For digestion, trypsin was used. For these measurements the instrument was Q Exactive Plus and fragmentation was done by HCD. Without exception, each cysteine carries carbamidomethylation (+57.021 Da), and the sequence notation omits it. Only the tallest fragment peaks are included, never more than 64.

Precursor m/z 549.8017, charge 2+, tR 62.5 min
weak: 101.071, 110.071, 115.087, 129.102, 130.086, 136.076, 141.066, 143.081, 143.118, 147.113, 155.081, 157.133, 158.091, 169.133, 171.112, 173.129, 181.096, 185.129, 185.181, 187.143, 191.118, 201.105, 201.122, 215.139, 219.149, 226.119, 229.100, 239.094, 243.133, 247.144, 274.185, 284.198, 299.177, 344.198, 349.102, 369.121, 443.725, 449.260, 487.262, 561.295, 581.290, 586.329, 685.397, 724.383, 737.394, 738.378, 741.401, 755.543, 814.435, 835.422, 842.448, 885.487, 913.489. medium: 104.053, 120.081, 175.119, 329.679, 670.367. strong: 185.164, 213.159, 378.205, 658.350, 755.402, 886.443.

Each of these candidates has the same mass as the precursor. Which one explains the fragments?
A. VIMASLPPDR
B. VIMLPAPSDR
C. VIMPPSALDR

Option: C; peptide: VIMPPSALDR.

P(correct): 0.99
Peak identities:
y1 175.119
y5 561.295
y6 658.350
y6++ 329.679
y7 755.402
y7++ 378.205
y8 886.443
y8++ 443.725
b2 213.159
b3 344.198
y1-NH3 158.091
y7-H2O 737.394
y7-NH3 738.378
a2 185.164
int(AL-CO) 157.133
int(AL) 185.129
int(MP-CO) 201.105
int(MP) 229.100
int(PPSALD) 581.290
Imm-M 104.053